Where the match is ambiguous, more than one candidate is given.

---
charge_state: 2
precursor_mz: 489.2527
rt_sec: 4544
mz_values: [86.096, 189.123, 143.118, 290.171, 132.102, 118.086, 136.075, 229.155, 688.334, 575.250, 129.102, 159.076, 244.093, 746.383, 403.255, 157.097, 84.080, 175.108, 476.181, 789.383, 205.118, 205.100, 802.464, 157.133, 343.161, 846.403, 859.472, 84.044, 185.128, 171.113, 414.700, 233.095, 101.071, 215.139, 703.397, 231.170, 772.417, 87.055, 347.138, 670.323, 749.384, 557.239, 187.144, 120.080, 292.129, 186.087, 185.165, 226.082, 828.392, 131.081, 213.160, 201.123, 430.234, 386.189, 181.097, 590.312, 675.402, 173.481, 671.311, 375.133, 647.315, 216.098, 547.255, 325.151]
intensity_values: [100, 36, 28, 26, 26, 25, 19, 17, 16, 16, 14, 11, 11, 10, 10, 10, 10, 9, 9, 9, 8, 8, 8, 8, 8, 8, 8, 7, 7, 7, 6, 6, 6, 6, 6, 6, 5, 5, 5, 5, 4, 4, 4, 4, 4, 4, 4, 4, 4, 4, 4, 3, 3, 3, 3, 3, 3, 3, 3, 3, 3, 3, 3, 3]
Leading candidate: TMNEVITGI
How sure: almost certain
Mods: none | Molecular formula: C41H72N10O15S | Calculated monoisotopic mass: 976.4899 Da | Mass error: +0.9 ppm | Share of listed intensity explained: 60% | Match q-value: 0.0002 | Source protein: ATP-binding cassette sub-family C member 4 (ABCC4, O15439)
Fragment assignments:
132.102 → y1+
189.123 → y2+
290.171 → y3+
403.255 → y4+
233.095 → b2+
347.138 → b3+
476.181 → b4+
575.250 → b5+
688.334 → b6+
789.383 → b7+
846.403 → b8+
171.113 → y2-H2O+
557.239 → b5-H2O+
670.323 → b6-H2O+
671.311 → b6-NH3+
828.392 → b8-H2O+
205.100 → a2+
547.255 → a5+
131.081 → int(TG-CO)
159.076 → int(TG)
185.165 → int(VI-CO)
187.144 → int(IT-CO)
213.160 → int(VI)
215.139 → int(IT)
216.098 → int(NE-CO)
226.082 → int(NE-H2O)
244.093 → int(NE)
325.151 → int(NEV-H2O)
343.161 → int(NEV)
375.133 → int(MNE)
84.044 → imm(E-H2O)
86.096 → imm(L/I)
87.055 → imm(N)

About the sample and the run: Taxonomy: Homo sapiens. Sample details: run type: fraction series; strain: SK-N-MC expressing HLA-A*02:01; material: cells; health: Ewing sarcoma; treatment: interferon gamma; dose: 100 IU/mL; time: 24 h; extract: HLA class I peptides (bb7.2 immunoprecipitation); fraction: 1. Digestion enzyme: none used. Acquisition: HCD on Orbitrap Fusion.